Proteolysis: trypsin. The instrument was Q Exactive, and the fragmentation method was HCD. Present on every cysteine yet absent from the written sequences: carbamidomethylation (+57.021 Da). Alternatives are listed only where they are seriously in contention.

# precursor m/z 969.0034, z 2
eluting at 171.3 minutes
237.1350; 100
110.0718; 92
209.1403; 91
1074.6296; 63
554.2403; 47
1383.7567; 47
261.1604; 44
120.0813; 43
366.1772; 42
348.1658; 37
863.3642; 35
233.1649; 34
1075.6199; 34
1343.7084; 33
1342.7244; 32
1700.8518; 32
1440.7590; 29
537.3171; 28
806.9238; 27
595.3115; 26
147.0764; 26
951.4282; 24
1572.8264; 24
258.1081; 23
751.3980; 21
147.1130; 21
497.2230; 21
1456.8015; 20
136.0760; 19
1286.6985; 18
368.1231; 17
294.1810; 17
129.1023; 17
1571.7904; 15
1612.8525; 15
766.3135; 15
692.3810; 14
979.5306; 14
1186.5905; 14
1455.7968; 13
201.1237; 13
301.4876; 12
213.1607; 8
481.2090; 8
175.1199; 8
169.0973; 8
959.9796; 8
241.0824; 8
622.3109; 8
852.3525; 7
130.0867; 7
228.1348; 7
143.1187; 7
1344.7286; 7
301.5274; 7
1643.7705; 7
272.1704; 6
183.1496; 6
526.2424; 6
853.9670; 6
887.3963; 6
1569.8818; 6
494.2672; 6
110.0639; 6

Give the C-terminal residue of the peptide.
Residue: lysine (K).

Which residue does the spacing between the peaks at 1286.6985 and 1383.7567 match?
It works out to 97.0582, which fits proline (P) (residue mass 97.0528).

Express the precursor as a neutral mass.
By the relation M = (m/z − 1.00728) × 2, M is 1935.992 Da.

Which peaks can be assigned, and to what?
immonium H (110.0718), immonium F (120.0813), y1-H2O (129.1023), y1-NH3 (130.0867), y1 (147.1130), int VT (201.1237), a2 (209.1403), b2 (237.1350), y2 (294.1810), b3-H2O (348.1658), b3 (366.1772), y4 (494.2672), b4 (497.2230), a5 (526.2424), b5 (554.2403), y5 (595.3115), b12^2 (622.3109), y13^2 (692.3810), y7 (751.3980), b8 (863.3642), parent-H2O^2 (959.9796), y10 (1074.6296), b11 (1186.5905), y12 (1286.6985), y13 (1383.7567), y14 (1440.7590), y16 (1700.8518)

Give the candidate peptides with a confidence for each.
HVEMGPPDPILGVTEAFK
Match confidence: 90%

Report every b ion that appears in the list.
b2, b3, b4, b5, b8, b11 and b12.